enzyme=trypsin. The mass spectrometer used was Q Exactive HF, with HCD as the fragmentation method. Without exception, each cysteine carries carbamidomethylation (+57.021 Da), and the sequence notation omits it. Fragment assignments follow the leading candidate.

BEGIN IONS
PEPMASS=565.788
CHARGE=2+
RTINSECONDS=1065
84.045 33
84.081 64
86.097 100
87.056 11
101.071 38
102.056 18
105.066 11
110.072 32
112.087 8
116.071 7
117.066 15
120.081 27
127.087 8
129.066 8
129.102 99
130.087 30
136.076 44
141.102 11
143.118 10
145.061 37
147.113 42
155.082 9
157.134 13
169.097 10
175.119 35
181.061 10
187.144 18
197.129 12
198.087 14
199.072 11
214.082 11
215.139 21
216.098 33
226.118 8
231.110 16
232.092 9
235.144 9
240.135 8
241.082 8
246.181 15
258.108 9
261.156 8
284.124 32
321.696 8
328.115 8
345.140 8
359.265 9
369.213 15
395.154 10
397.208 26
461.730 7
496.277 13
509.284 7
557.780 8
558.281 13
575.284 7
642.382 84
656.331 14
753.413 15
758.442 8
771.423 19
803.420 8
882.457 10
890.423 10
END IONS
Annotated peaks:
147.113  y1
246.181  y2
359.265  y3
642.382  y6
321.696  y6 2+
771.423  y7
145.061  b2
232.092  b3
129.102  y1-H2O
130.087  y1-NH3
753.413  y7-H2O
882.457  y8-NH3
214.082  b3-H2O
117.066  a2
284.124  internal PAD
345.140  internal SQE
397.208  internal PADI
496.277  internal PADIV
84.045  imm. E-H2O
84.081  imm. K-NH3
86.097  imm. L/I
101.071  imm. Q
102.056  imm. E
Top hit: SGSQEPADIVK
Estimated confidence: secure
Backbone bonds with an ion: 7 of 10
Neutral mass: 1129.561 Da